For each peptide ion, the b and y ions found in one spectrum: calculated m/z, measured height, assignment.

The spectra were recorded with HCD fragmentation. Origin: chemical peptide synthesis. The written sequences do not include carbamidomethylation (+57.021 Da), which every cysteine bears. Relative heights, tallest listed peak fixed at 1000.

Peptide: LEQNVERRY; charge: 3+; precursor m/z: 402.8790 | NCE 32
182.081 | 10 [y1]
243.134 | 50 [b2]
247.645 | 80 [y3++]
312.167 | 10 [y4++]
338.182 | 30 [y2]
361.701 | 20 [y5++]
418.722 | 90 [y6++]
482.752 | 680 [y7++]
494.283 | 60 [y3]
547.273 | 1000 [y8++]

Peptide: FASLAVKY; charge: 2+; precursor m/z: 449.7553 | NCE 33
182.081 | 190 [y1]
219.113 | 580 [b2]
306.145 | 170 [b3]
310.176 | 1000 [y2]
409.245 | 230 [y3]
419.229 | 40 [b4]
480.282 | 220 [y4]
490.266 | 20 [b5]
593.366 | 80 [y5]
680.398 | 460 [y6]
751.435 | 260 [y7]

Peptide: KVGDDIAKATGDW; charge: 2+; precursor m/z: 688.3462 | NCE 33
205.097 | 1000 [y1]
228.171 | 250 [b2]
285.192 | 42 [b3]
320.124 | 333 [y2]
377.146 | 83 [y3]
400.219 | 208 [b4]
449.753 | 83 [b9++]
478.193 | 167 [y4]
515.246 | 208 [b5]
528.788 | 42 [b11++]
549.230 | 125 [y5]
586.301 | 667 [b12++]
628.330 | 167 [b6]
677.325 | 417 [y6]
699.367 | 292 [b7]
748.362 | 292 [y7]
827.462 | 208 [b8]
861.446 | 125 [y8]
898.499 | 125 [b9]
976.473 | 125 [y9]
999.547 | 83 [b10]
1056.568 | 42 [b11]
1148.522 | 375 [y11]
1171.595 | 42 [b12]
1247.590 | 167 [y12]

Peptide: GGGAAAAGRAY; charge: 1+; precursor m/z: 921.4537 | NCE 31
172.072 | 30 [b3]
243.109 | 180 [b4]
253.118 | 60 [y2]
314.146 | 490 [b5]
385.183 | 790 [b6]
409.219 | 100 [y3]
456.220 | 420 [b7]
466.241 | 120 [y4]
513.242 | 120 [b8]
537.278 | 150 [y5]
608.315 | 140 [y6]
669.343 | 1000 [b9]
679.352 | 90 [y7]
740.380 | 360 [b10]
750.389 | 40 [y8]
807.411 | 50 [y9]
864.432 | 20 [y10]

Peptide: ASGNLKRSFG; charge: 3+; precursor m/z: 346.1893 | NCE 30
159.076 | 80 [b2]
223.108 | 80 [y2]
297.672 | 50 [y5++]
310.140 | 20 [y3]
354.214 | 230 [y6++]
411.235 | 250 [y7++]
439.746 | 600 [y8++]
466.241 | 390 [y4]
483.262 | 1000 [y9++]
594.336 | 910 [y5]
707.420 | 540 [y6]
821.463 | 150 [y7]
878.484 | 30 [y8]

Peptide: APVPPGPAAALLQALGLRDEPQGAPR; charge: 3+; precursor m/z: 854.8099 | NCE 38
169.097 | 960 [b2]
175.119 | 270 [y1]
268.166 | 140 [b3]
272.172 | 220 [y2]
343.209 | 50 [y3]
365.218 | 100 [b4]
400.230 | 130 [y4]
598.313 | 80 [y11++]
625.342 | 880 [y6]
654.855 | 70 [y12++]
690.373 | 160 [y13++]
754.384 | 840 [y7]
810.944 | 420 [y15++]
867.487 | 480 [y16++]
869.411 | 140 [y8]
903.005 | 590 [y17++]
938.524 | 660 [y18++]
974.042 | 340 [y19++]
1022.569 | 470 [y20++]
1051.079 | 800 [y21++]
1099.606 | 1000 [y22++]
1148.132 | 480 [y23++]
1197.666 | 80 [y24++]

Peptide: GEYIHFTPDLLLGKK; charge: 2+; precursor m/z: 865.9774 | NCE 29
147.113 | 83 [y1]
275.208 | 83 [y2]
332.229 | 208 [y3]
350.135 | 542 [b3]
445.313 | 125 [y4]
463.219 | 83 [b4]
558.397 | 42 [y5]
600.278 | 458 [b5]
634.872 | 1000 [y11++]
671.481 | 208 [y6]
691.414 | 167 [y12++]
747.346 | 417 [b6]
772.945 | 167 [y13++]
848.394 | 333 [b7]
883.561 | 458 [y8]
984.609 | 583 [y9]
1060.473 | 125 [b9]
1131.677 | 708 [y10]
1173.557 | 83 [b10]
1268.736 | 458 [y11]
1286.642 | 167 [b11]
1399.726 | 125 [b12]
1456.747 | 42 [b13]

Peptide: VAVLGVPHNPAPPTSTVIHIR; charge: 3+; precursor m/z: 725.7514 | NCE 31
171.113 | 460 [b2]
175.119 | 170 [y1]
270.181 | 430 [b3]
383.265 | 40 [b4]
425.262 | 40 [y3]
440.287 | 110 [b5]
444.259 | 30 [b9++]
512.301 | 130 [y9++]
528.303 | 30 [b11++]
538.346 | 80 [y4]
539.355 | 70 [b6]
560.827 | 1000 [y10++]
637.414 | 40 [y5]
738.462 | 40 [y6]
770.423 | 40 [y14++]
818.950 | 230 [y15++]
819.454 | 330 [b17++]
825.494 | 60 [y7]
887.510 | 90 [b9]
896.995 | 70 [y17++]
926.542 | 60 [y8]
953.536 | 100 [y18++]
1003.071 | 30 [y19++]
1023.595 | 230 [y9]
1038.589 | 40 [y20++]
1055.600 | 260 [b11]
1120.647 | 420 [y10]
1288.737 | 160 [y12]
1402.780 | 30 [y13]